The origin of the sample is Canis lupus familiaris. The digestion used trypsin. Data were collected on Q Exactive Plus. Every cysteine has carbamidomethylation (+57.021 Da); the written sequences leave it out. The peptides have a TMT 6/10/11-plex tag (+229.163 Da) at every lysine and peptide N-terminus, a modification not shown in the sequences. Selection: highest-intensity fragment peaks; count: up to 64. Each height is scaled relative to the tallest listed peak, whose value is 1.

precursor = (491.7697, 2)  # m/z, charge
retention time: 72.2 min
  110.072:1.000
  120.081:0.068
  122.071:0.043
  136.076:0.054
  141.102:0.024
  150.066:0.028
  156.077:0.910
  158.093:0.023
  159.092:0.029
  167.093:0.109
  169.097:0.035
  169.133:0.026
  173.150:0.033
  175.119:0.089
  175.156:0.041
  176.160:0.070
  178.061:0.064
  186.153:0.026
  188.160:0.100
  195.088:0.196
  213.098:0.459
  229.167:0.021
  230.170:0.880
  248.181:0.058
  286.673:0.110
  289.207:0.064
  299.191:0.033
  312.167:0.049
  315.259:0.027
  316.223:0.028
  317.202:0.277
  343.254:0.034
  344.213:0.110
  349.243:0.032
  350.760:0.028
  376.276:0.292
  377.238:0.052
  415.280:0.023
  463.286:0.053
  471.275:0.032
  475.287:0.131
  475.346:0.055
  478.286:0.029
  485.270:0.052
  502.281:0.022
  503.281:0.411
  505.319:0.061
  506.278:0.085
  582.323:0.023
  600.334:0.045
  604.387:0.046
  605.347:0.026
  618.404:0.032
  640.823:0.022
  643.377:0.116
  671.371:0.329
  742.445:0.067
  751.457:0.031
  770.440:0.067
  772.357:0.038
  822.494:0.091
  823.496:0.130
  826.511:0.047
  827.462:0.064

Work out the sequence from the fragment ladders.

Precursor: m/z 491.7697; charge: 2+; neutral mass: 981.525 Da.

y series, read from the C-terminus, beginning at water plus a proton (19.018):
y1 156.077: +137.059 = H
y2 213.098: +57.021 = G
y3 312.167: +99.069 = V
Between the last y ion and the whole peptide (MH+): 670.37 = unidentified residues

b-ion ladder, read starting at the N-terminus, from a single proton (1.007):
b1 317.202: +316.195 = S with the terminal +229.16
b2 503.281: +186.079 = W
b3 600.334: +97.053 = P
b4 671.371: +71.037 = A
b5 770.440: +99.069 = V
b6 827.462: +57.022 = G
From the last b ion up to MH+ less water: 137.06 = H

The peptide matched here is SWPAVGH; its mass is calculated as 981.524 Da.

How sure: high
Explained peaks: 110.07: imm H | 141.10: int PA-CO | 156.08: y1 | 159.09: imm W | 169.10: int PA | 195.09: y2-H2O | 213.10: y2 | 230.17: tag ion | 289.21: a1 | 312.17: y3 | 317.20: b1 | 475.29: a2 | 485.27: b2-H2O | 503.28: b2 | 582.32: b3-H2O | 600.33: b3 | 643.38: a4 | 671.37: b4 | 742.45: a5 | 770.44: b5 | 827.46: b6